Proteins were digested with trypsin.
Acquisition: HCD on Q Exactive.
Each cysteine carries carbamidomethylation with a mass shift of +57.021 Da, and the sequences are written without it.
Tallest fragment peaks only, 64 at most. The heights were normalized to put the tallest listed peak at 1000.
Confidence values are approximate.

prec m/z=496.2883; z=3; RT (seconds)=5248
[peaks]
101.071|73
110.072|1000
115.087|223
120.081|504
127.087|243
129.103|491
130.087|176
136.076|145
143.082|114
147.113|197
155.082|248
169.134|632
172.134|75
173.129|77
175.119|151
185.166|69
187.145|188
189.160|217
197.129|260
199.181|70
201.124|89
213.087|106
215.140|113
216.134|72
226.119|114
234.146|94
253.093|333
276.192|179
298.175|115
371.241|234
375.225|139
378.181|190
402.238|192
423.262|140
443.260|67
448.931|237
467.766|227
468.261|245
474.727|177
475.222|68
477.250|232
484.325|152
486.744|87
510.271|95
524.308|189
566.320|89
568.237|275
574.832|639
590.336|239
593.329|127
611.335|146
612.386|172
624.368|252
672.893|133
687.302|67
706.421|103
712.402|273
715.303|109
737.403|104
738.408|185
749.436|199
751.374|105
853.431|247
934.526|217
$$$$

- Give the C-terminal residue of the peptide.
  R = arginine.

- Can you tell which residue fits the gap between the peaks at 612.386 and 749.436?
  A gap of 137.050 fits histidine (H), residue mass 137.059.

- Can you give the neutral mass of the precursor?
  (m/z − 1.00728) × 3 = 1485.843 Da.

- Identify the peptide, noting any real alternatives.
  AAPVTIGQHQLPVR [very high]

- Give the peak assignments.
  m/z 175.119: y1
m/z 371.241: y3
m/z 484.325: y4
m/z 612.386: y5
m/z 749.436: y6
m/z 375.225: y6 2+
m/z 934.526: y8
m/z 467.766: y8 2+
m/z 524.308: y9 2+
m/z 574.832: y10 2+
m/z 624.368: y11 2+
m/z 672.893: y12 2+
m/z 448.931: y12 3+
m/z 143.082: b2
m/z 566.320: y10-NH3 2+
m/z 115.087: a2
m/z 298.175: PVT internal
m/z 101.071: immonium Q
m/z 110.072: immonium H